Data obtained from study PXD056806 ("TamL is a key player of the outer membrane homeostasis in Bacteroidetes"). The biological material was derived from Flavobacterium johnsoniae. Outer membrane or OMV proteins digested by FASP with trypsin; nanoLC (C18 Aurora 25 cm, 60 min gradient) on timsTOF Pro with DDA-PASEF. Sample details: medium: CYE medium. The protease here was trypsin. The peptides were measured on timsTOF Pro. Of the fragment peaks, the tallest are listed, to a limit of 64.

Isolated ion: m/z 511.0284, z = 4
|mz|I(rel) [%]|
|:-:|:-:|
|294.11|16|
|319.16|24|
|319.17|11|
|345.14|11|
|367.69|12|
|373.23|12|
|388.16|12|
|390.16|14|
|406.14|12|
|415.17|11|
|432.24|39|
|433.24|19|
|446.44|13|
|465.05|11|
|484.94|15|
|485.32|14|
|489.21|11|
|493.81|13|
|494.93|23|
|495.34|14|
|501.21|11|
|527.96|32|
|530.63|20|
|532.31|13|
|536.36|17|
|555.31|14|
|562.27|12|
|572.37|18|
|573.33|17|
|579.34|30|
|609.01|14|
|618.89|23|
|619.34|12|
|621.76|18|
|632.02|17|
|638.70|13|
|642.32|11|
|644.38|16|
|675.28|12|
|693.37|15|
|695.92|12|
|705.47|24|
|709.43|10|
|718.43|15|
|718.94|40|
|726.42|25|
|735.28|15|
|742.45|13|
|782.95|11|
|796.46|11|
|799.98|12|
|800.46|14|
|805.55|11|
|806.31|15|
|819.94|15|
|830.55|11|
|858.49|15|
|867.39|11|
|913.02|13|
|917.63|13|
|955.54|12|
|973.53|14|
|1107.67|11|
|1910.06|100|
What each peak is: 319.16 -> y3 | 432.24 -> y4 | 501.21 -> HYEA internal | 579.34 -> y15(3+) | 642.32 -> b11-17(2+) | 709.43 -> y13-18(2+) | 718.43 -> y13(2+) | 735.28 -> b6 | 799.98 -> y14(2+) | 806.31 -> b7 | 955.54 -> y17(2+) | 1910.06 -> y17
Peptide candidates:
  MSSHYEAPIRKPLVIGDK (high)
Mass error: +0.9 ppm; Bonds covered: 8 of 17; Measured neutral mass: 2040.084 Da; Residues whose order the peaks leave open: P8-V14, G16-K18